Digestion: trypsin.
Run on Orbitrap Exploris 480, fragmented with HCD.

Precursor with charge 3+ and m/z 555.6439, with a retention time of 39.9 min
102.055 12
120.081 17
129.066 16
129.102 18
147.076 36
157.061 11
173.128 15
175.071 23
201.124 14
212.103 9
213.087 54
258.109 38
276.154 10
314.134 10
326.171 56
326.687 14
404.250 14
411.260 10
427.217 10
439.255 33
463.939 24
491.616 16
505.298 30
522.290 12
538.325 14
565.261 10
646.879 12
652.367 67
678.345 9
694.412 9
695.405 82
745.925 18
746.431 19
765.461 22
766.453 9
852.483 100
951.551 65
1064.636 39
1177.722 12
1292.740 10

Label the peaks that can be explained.
276.154 -> y2, 404.250 -> y3, 505.298 -> y4, 652.367 -> y5, 326.687 -> y5 2+, 852.483 -> y7, 951.551 -> y8, 1064.636 -> y9, 1177.722 -> y10, 1292.740 -> y11, 646.879 -> y11 2+, 695.405 -> y12 2+, 463.939 -> y12 3+, 745.925 -> y13 2+, 175.071 -> b2, 129.102 -> y1-H2O, 157.061 -> b2-H2O, 258.109 -> b3-H2O, 147.076 -> a2, 173.128 -> SI-CO internal, 201.124 -> SI internal, 213.087 -> PD internal, 314.134 -> TPD internal, 326.171 -> PDI internal, 427.217 -> TPDI internal, 439.255 -> PDIL internal, 538.325 -> PDILV internal, 102.055 -> E immonium, 120.081 -> F immonium, 746.431 -> y13 2+ isotope

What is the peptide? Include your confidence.
1. SSTPDILVSIFTKEK, probability 0.99